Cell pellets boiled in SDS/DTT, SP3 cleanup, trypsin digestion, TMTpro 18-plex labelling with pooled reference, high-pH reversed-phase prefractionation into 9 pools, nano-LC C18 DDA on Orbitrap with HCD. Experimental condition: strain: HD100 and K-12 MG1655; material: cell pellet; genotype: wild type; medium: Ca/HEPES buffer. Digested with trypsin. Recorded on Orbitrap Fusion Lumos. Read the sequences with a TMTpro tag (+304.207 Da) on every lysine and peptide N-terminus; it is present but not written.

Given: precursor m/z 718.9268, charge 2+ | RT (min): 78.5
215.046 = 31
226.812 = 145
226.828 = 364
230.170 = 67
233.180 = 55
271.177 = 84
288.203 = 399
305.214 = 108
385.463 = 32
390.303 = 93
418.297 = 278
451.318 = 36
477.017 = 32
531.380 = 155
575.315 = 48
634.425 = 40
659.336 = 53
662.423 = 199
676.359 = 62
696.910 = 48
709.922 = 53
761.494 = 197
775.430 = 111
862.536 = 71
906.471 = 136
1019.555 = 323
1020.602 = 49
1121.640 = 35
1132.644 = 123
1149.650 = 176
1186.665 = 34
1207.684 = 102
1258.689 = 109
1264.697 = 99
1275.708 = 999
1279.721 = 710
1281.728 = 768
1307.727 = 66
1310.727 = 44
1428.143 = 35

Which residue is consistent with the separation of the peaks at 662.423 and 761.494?
The gap equals 99.071 and corresponds to valine (V), which has a residue mass of 99.068.

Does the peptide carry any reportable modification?
Nope.

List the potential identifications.
LLMVTTGEIR 99%

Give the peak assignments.
y2 288.203
y9 1019.555
b1 418.297
b3 662.423
b4 761.494
b8 1149.650
b2 531.380
y8 906.471
y7 775.430
cleaved tag 305.214
a1 390.303
y2-NH3 271.177
b5 862.536
y6 676.359
y6-NH3 659.336
precursor-H2O++ 709.922
b7 1020.602
y5 575.315
a3 634.425

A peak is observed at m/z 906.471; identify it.
Peak at m/z 906.471, assigned y8: the last 8 residues (MVTTGEIR), charge 1+.

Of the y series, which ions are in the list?
y2, y5, y6, y7, y8 and y9.